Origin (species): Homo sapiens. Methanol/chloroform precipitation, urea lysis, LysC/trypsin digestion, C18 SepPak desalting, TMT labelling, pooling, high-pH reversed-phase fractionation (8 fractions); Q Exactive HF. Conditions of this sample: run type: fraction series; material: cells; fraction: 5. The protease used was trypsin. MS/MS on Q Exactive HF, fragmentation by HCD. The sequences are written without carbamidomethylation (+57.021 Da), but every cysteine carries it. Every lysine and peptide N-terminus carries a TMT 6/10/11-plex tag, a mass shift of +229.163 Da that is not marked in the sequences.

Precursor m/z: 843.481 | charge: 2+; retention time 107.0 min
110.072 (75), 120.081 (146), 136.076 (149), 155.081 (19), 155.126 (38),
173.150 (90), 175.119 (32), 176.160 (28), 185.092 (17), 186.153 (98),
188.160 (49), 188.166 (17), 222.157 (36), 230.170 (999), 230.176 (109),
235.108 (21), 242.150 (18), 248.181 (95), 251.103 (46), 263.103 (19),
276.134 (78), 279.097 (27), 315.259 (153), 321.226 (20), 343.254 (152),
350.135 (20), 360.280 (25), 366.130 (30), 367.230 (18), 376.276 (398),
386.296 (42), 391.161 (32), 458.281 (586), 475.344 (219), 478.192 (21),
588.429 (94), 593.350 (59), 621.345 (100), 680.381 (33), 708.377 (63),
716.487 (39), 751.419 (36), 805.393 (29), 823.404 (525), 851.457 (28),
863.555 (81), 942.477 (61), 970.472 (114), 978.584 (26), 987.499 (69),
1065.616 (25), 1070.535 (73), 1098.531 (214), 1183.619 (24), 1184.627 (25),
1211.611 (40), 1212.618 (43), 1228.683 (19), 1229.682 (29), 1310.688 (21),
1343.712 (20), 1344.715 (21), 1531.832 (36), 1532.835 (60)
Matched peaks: y1 (376.276); y2 (475.344); y3 (588.429); y4 (716.487); y5 (863.555); y6 (978.584); y7 (1065.616); y8 (1228.683); y9 (1343.712); b1 (343.254); b2 (458.281); b3 (621.345); b4 (708.377); b5 (823.404); b6 (970.472); b7 (1098.531); b8 (1211.611); b9 (1310.688); b5-H2O (805.393); a1 (315.259); a3 (593.350); a4 (680.381); a6 (942.477); a7 (1070.535); a8 (1183.619); int(DF-CO) (235.108); int(QI) (242.150); int(YS) (251.103); int(DF) (263.103); int(FQ) (276.134); int(DY) (279.097); int(SDF) (350.135); int(DYS) (366.130); int(DFQ) (391.161); int(SDFQ) (478.192); imm. F (120.081); imm. Y (136.076); intact tag (230.170); a8 isotope (1184.627); b8 isotope (1212.618); y8 isotope (1229.682); y9 isotope (1344.715)
Suggested sequence: LDYSDFQIVK 0.99
Chemical formula: C73[13C]8H126N14[15N]2O22; Share of listed intensity explained: 82%; Taxon: Homo sapiens; Observed mass: 1684.947 Da; Order taken from the database: none